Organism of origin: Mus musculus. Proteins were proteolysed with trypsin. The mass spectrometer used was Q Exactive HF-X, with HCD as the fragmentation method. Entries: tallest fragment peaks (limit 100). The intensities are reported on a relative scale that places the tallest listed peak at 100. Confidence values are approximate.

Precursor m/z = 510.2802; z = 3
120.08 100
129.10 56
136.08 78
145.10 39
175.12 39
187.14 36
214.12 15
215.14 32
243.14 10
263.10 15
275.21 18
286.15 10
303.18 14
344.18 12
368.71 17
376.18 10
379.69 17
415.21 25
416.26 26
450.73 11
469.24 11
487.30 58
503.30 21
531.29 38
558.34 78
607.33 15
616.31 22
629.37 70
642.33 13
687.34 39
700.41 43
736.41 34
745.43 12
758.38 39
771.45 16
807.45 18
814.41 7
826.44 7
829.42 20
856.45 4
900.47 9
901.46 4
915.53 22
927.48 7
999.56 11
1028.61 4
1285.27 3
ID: FPASAAAAAAAAAALQR (prob. 98%)
Formula: C67H109N21O20
Calculated monoisotopic mass: 1527.8158 Da
Error: +2.0 ppm
Explained intensity: 52%
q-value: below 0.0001
Observed mass: 1527.819 Da
Order not fixed by the main ion series: F1-A3, S4-A7
Peaks accounted for: 120.08 immonium F; 175.12 y1; 214.12 int AAA; 286.15 y2-NH3; 303.18 y2; 416.26 y3; 469.24 int PASAAA; 487.30 y4; 558.34 y5; 607.33 y14++; 616.31 b7; 629.37 y6; 687.34 b8; 700.41 y7; 758.38 b9; 771.45 y8; 829.42 b10; 900.47 b11